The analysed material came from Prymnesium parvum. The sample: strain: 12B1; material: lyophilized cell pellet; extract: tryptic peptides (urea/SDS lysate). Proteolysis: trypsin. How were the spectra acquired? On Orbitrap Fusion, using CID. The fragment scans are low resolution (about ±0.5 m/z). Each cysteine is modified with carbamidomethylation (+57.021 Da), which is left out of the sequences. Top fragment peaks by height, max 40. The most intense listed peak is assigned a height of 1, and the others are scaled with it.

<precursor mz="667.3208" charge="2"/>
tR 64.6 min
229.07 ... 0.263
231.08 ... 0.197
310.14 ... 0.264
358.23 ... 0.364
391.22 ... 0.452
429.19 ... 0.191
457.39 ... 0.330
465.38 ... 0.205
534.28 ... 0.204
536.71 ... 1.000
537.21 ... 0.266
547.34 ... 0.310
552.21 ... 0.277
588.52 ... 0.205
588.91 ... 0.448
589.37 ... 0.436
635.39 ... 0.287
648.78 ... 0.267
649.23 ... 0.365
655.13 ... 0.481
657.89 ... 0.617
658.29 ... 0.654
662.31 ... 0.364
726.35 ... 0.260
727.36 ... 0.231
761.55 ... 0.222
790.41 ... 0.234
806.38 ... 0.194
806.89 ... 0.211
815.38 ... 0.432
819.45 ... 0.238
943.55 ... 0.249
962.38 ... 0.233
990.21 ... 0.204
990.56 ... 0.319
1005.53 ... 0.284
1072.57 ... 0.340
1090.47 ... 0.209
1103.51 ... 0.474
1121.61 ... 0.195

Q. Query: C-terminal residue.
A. R, that is, arginine.

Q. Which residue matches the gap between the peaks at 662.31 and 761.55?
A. The match is valine (V): gap 99.24, residue mass 99.07.

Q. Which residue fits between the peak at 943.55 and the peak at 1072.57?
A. With a residue mass of 129.04, glutamate (E) matches the gap of 129.02.

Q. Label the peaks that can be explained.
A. 391.22 is y3, 547.34 is y5, 662.31 is y6, 761.55 is y7, 990.56 is y9, 1103.51 is y10, 231.08 is b2, 943.55 is b9, 1072.57 is b10, 658.29 is precursor-H2O++

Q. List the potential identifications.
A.
* MVLNDVDGVESR (99%)

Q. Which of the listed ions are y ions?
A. y3, y5, y6, y7, y9 and y10.